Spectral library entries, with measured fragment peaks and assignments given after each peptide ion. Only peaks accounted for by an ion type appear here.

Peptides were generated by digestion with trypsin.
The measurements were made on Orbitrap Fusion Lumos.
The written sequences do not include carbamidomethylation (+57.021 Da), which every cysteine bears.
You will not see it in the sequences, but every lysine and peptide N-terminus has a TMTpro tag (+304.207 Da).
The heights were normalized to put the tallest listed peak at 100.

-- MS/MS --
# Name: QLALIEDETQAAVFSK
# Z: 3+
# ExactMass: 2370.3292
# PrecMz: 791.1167
mz & Int. & label \\
120.081 & 2 & Imm-F \\
172.108 & 2 & int(QA-CO) \\
200.102 & 4 & int(QA) \\
217.082 & 3 & int(ED-CO) \\
227.066 & 4 & int(ED-H2O) \\
230.113 & 9 & int(TQ) \\
243.133 & 4 & int(IE) \\
245.076 & 10 & int(ED) \\
271.140 & 3 & int(QAA) \\
301.149 & 5 & int(TQA) \\
305.213 & 4 & whole tag \\
328.113 & 10 & int(DET-H2O) \\
346.123 & 5 & int(DET) \\
356.109 & 5 & int(EDE-H2O) \\
358.160 & 10 & int(IED) \\
374.119 & 9 & int(EDE) \\
433.273 & 14 & b1+ \\
451.320 & 35 & y1+ \\
487.203 & 4 & int(IEDE) \\
538.352 & 60 & y2+ \\
546.356 & 16 & b2+ \\
617.394 & 52 & b3+ \\
685.420 & 86 & y3+ \\
702.481 & 4 & a4+ \\
730.477 & 100 & b4+ \\
784.487 & 31 & y4+ \\
815.570 & 2 & a5+ \\
843.560 & 63 & b5+ \\
855.525 & 22 & y5+ \\
926.562 & 11 & y6+ \\
944.609 & 2 & a6+ \\
972.603 & 35 & b6+ \\
1037.598 & 1 & y7-NH3+ \\
1054.620 & 2 & y7+ \\
1087.630 & 18 & b7+ \\
1216.672 & 16 & b8+ \\
1299.703 & 5 & b9-H2O+ \\
1317.720 & 8 & b9+ \\
Estimated confidence: secure